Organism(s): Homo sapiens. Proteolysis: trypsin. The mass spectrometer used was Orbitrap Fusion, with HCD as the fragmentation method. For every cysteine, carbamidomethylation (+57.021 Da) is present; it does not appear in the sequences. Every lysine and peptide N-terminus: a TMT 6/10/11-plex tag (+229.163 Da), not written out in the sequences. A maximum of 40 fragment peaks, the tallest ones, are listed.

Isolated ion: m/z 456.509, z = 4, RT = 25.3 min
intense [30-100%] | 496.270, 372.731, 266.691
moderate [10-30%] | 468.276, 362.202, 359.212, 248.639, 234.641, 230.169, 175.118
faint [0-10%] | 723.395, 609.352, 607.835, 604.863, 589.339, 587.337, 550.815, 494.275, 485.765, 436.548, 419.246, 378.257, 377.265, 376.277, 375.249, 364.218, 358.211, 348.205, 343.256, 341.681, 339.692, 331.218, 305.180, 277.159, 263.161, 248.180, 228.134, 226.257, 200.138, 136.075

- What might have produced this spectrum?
  1. EHLNIQDPDKR (prob. 0.99)

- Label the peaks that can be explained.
  175.118 y1, 266.691 y2 2+, 372.731 y4 2+, 494.275 y6 2+, 550.815 y7 2+, 607.835 y8 2+, 359.212 b1, 496.270 b2, 248.639 b2 2+, 609.352 b3, 305.180 b3 2+, 723.395 b4, 362.202 b4 2+, 364.218 y4-NH3 2+, 485.765 y6-NH3 2+, 331.218 a1, 468.276 a2, 200.138 internal LN-CO, 228.134 internal LN, 230.169 tag ion